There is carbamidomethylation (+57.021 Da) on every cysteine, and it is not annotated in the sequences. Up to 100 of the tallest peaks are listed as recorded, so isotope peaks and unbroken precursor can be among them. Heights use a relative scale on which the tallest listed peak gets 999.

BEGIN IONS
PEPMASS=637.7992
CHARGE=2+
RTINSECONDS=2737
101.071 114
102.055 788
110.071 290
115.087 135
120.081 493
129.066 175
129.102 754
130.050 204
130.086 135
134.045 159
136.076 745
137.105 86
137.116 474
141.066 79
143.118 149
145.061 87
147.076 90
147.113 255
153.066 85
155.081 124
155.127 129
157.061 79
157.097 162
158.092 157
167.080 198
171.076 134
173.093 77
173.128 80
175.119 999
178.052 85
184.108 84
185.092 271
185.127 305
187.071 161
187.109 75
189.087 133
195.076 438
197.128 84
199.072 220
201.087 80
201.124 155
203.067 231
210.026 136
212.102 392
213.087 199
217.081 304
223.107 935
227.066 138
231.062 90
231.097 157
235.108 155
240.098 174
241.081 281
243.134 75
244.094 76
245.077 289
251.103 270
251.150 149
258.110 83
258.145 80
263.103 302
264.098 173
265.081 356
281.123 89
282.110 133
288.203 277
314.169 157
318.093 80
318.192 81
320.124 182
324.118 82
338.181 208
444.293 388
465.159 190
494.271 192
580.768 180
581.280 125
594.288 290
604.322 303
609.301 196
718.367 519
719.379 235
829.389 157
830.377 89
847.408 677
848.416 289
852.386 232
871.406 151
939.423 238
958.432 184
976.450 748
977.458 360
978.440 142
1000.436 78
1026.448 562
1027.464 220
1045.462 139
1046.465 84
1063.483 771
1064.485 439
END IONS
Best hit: NPSEENCGVIR 0.99
Modified residues: only the fixed ones
Calculated mass: 1273.5721 Da
Precursor error: +9.2 ppm
Backbone bonds with an ion: 9 of 10
Taxon: Homo sapiens
Observed mass: 1273.584 Da
Order taken from the database: G8-V9
Peak assignments:
ion	m/z
y1	175.12
y2	288.20
y4	444.29
y5	604.32
y6	718.37
y7	847.41
y8	976.45
y9	1063.48
y10 2+	580.77
b2	212.10
y1-NH3	158.09
y7-NH3	830.38
y8-H2O	958.43
y9-H2O	1045.46
b2-NH3	195.08
b3-H2O	281.12
b3-NH3	282.11
a2	184.11
immonium E	102.06
y7 iso1	848.42
y8 iso1	977.46
y9-H2O iso1	1046.47
y9 iso1	1064.49

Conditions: Sample: Homo sapiens. Experimental condition: material: breast tumour tissue (FFPE) spiked with super-SILAC mix. The technique used to fragment the peptides was HCD.